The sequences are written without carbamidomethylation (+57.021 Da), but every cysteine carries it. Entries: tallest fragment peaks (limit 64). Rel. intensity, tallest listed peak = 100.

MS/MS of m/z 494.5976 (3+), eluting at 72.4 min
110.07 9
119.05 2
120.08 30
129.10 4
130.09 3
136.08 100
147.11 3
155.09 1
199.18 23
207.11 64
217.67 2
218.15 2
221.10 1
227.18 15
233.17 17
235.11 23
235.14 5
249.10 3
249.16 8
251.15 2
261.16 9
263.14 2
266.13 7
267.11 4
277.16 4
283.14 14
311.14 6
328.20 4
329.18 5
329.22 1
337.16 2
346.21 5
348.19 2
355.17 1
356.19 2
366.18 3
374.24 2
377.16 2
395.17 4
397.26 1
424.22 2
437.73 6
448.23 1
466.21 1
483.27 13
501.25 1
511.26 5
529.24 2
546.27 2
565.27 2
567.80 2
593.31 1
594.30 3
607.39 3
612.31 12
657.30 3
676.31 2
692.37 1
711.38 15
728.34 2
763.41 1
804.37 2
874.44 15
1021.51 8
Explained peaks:
* 147.11 = y1 +K
* 218.15 = y2 +A
* 346.21 = y3 +Q
* 483.27 = y4 +H
* 612.31 = y5 +E
* 711.38 = y6 +V
* 356.19 = y6++
* 874.44 = y7 +Y
* 437.73 = y7++
* 1021.51 = y8 +F
* 511.26 = y8++
* 567.80 = y9++ +L
* 235.11 = b2 +AY
* 348.19 = b3 +I
* 129.10 = y1-H2O
* 130.09 = y1-NH3
* 328.20 = y3-H2O
* 329.18 = y3-NH3
* 594.30 = y5-H2O
* 207.11 = a2
* 199.18 = internal-IL-CO
* 227.18 = internal-IL
* 233.17 = internal-LF-CO
* 235.14 = internal-YV-CO
* 249.10 = internal-EH-H2O
* 249.16 = internal-YI-CO
* 261.16 = internal-LF
* 263.14 = internal-YV
* 266.13 = internal-HQ
* 267.11 = internal-EH
* 277.16 = internal-YI
* 283.14 = internal-FY-CO
* 311.14 = internal-FY
* 337.16 = internal-HQA
* 366.18 = internal-VEH
* 374.24 = internal-ILF
* 377.16 = internal-EHQ-H2O
* 395.17 = internal-EHQ
* 424.22 = internal-LFY
* 466.21 = internal-EHQA
* 529.24 = internal-YVEH
* 110.07 = H immonium
* 120.08 = F immonium
* 136.08 = Y immonium
Likeliest peptide: AYILFYVEHQAK
How sure: 0.99
Next best: none in contention
Formula: C72H104N16O18 | Calculated monoisotopic mass: 1480.7715 Da | Precursor mass error: -0.3 ppm | Intensity explained: 93% | Bond coverage: 10 of 11 | Species: Homo sapiens | Order taken from the database: A1-Y2
Likely also present: VHQLDVAIPLHLK, charge 3, m/z 494.96; its peaks: y3 397.26, b5 593.31, y5 607.39, b6 692.37, b7 763.41

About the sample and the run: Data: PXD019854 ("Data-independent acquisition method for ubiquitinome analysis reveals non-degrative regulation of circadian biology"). Taxon: Homo sapiens. Recorded for this sample: strain: U2OS; material: cells; treatment: MG132 (proteasome inhibitor); dose: 10 µM; time: 4 h; medium: DMEM with 10% fetal bovine serum; extract: diGly (K-ε-GG) antibody enrichment; fraction: pool P2. enzyme=trypsin. Data were collected with HCD fragmentation on Q Exactive.